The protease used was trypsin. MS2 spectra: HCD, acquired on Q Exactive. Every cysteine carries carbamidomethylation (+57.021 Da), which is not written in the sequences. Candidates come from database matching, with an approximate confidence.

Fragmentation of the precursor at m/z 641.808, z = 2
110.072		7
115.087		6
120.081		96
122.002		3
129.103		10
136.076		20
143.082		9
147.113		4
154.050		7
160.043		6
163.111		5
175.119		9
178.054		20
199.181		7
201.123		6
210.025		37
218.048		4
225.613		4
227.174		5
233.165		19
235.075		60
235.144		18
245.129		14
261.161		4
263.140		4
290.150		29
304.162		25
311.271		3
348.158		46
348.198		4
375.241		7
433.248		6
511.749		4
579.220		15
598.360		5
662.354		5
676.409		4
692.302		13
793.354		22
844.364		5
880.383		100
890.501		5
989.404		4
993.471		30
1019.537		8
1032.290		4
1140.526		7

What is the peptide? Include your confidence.
#1 AAFISTICDER - 99%

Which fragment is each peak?
115.09 a2+ | 120.08 imm F | 143.08 b2+ | 175.12 y1+ | 201.12 IS internal | 233.17 FI-CO internal | 261.16 FI internal | 290.15 b3+ | 304.16 y2+ | 579.22 y4+ | 692.30 y5+ | 793.35 y6+ | 880.38 y7+ | 993.47 y8+

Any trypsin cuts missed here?
No missed cleavages.